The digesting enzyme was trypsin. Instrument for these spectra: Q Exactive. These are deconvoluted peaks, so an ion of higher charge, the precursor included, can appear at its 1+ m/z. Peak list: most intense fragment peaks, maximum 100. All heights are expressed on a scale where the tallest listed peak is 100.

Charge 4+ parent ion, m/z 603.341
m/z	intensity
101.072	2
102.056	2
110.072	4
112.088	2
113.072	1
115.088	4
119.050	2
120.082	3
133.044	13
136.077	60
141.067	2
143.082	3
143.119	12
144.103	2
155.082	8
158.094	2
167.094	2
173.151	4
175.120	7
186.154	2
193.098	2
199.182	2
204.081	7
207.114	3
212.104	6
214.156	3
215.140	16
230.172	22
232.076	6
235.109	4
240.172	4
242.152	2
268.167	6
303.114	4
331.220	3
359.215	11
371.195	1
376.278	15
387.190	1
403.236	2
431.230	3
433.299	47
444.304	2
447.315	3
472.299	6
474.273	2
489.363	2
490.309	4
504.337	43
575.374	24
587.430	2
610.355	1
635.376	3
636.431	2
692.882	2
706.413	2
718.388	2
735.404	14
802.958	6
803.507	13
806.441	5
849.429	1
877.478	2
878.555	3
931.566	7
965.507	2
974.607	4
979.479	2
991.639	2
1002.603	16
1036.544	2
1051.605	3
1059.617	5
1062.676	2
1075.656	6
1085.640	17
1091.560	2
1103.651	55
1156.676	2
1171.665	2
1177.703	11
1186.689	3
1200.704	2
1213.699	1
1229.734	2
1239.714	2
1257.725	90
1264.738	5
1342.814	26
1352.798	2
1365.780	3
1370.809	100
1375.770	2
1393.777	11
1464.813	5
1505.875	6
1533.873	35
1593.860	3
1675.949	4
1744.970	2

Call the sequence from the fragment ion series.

The precursor sits at m/z 603.341 with charge 4+, so the neutral mass is 2409.335 Da.

y series (read from the C-terminus; start 19.018, water plus a proton):
y1 376.278: +357.260 = K(+229.16)
y2 433.299: +57.021 = G
y3 504.337: +71.038 = A
y4 575.374: +71.037 = A
y5 735.404: +160.030 = C(+57.02)
y6 806.441: +71.037 = A
y7 877.478: +71.037 = A
What is left from the last y ion to MH+: 1532.86 = a gap that this step does not resolve

b series, read from the N-terminus, starting from a proton (1.007):
b1 587.430: +586.423 = K(+229.16) with the terminal +229.16
b3 803.507: +216.077 = possibly D + T, or E + S
b4 931.566: +128.059 = Q
b5 1002.603: +71.037 = A
b6 1103.651: +101.048 = T
b7 1200.704: +97.053 = P
b8 1257.725: +57.021 = G
b9 1370.809: +113.084 = L/I
b10 1533.873: +163.064 = Y
b12 1675.949: +142.076 = tentatively A + A

These singly charged ions give only part of the sequence: [TMT6plex]-K[TMT6plex][216.077 Da]QATPGLYAAC[Carbamidomethyl]AAGK[TMT6plex]. Read L as L or I.

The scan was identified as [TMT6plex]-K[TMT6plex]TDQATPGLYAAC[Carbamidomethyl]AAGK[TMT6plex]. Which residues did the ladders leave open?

Gap 216.077 -> TD (216.075)
Total: 2409.329 Da calculated, 2409.335 Da from the precursor.

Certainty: 99%
Peak annotations: 376.278: y1, 433.299: y2, 504.337: y3, 575.374: y4, 735.404: y5, 806.441: y6, 877.478: y7, 587.430: b1, 803.507: b3, 931.566: b4, 1002.603: b5, 1103.651: b6, 1200.704: b7, 1257.725: b8, 1370.809: b9, 1533.873: b10, 802.958: b11 2+, 1675.949: b12, 1085.640: b6-H2O, 1239.714: b8-H2O, 1352.798: b9-H2O, 974.607: a5, 1075.656: a6, 1229.734: a8, 1342.814: a9, 1505.875: a10, 115.088: internal AA-CO, 143.082: internal AA, 155.082: internal PG, 204.081: internal AC[Carbamidomethyl]-CO, 207.114: internal YA-CO, 232.076: internal AC[Carbamidomethyl], 235.109: internal YA, 268.167: internal PGL, 303.114: internal AAC[Carbamidomethyl], 431.230: internal PGLY, 101.072: imm. Q, 133.044: imm. C(cam), 136.077: imm. Y, 230.172: intact tag